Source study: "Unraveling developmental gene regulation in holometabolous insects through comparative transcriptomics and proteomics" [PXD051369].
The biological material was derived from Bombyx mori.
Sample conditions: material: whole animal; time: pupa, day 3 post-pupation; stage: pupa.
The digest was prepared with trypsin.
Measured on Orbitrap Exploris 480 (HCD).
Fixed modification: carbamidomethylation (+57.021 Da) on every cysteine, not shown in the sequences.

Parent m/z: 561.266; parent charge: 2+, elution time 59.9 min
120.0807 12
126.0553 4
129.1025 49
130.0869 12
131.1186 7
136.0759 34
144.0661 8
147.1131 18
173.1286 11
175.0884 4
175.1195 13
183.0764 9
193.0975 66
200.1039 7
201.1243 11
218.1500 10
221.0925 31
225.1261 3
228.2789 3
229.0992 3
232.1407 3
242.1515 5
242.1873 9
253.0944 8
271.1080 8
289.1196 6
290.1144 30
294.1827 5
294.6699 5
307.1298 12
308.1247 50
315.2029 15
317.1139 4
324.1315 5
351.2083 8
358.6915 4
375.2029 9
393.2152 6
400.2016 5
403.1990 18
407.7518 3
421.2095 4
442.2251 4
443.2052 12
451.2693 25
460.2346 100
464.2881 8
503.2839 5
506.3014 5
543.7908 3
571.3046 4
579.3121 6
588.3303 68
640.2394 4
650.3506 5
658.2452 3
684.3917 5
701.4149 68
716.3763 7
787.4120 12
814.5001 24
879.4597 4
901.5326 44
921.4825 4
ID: [+42.0106]-EYAHDIGFK - 0.50
Annotated peaks:
| m/z | ion |
|---|---|
| 120.0807 | Imm-F |
| 129.1025 | y1-H2O |
| 130.0869 | y1-NH3 |
| 136.0759 | Imm-Y |
| 144.0661 | a1 |
| 147.1131 | y1 |
| 294.1827 | y2 |
| 307.1298 | a2 |
| 317.1139 | b2-H2O |
| 351.2083 | y3 |
| 358.6915 | y6++ |
| 464.2881 | y4 |
| 579.3121 | y5 |
| 640.2394 | b5-H2O |
| 658.2452 | b5 |
| 716.3763 | y6 |
| 787.4120 | y7 |